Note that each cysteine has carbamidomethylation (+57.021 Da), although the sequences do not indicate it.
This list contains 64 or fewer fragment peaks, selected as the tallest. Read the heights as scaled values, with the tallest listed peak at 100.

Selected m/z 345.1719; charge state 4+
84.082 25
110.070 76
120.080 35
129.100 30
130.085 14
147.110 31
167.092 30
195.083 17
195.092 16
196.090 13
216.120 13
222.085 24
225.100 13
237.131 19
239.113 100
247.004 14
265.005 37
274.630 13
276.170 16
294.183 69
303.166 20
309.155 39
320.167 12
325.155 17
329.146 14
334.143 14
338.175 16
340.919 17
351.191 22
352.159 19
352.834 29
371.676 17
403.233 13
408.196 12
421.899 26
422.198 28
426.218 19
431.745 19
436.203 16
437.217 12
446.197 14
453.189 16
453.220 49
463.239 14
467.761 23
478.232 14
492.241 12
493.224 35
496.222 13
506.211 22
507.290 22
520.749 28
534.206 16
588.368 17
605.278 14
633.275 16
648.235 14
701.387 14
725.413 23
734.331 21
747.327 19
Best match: THVDSHGHNVFK
Match confidence: near certain, 99%
Not ruled out: none in contention
Chemical formula: C60H88N20O18
Theoretical neutral mass: 1376.6585 Da
Error: -0.0 ppm
Intensity explained: 48%
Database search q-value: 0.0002
Protein: DNA replication licensing factor MCM2 (MCM2, P49736)
Protein positions: 205-216
Measured neutral mass: 1376.658 Da
Order not shown by the fragments: S5-H6
Peak assignments: 84.082 = K-NH3 immonium, 110.070 = H immonium, 120.080 = F immonium, 130.085 = y1-NH3, 147.110 = y1, 225.100 = int(SH), 239.113 = b2, 276.170 = y2-H2O, 294.183 = y2, 309.155 = y8^3, 320.167 = b3-H2O, 329.146 = b9^3, 340.919 = p-NH3^4, 351.191 = y6^2, 352.159 = int(HVD), 408.196 = int(GHNV), 426.218 = y11^3, 463.239 = y8^2, 493.224 = b9^2, 507.290 = y4, 520.749 = y9^2, 701.387 = y6, 734.331 = b7

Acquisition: The sample is from Homo sapiens. Shotgun proteome profiling of a human induced pluripotent stem cell line using a long monolithic silica C18 column without prefractionation. Replicate injections were measured to build a protein database; no experimental comparison is designed. Sample details: material: induced pluripotent stem cells; strain: 32R1-P32. The protease used was trypsin. Spectra from TripleTOF 5600.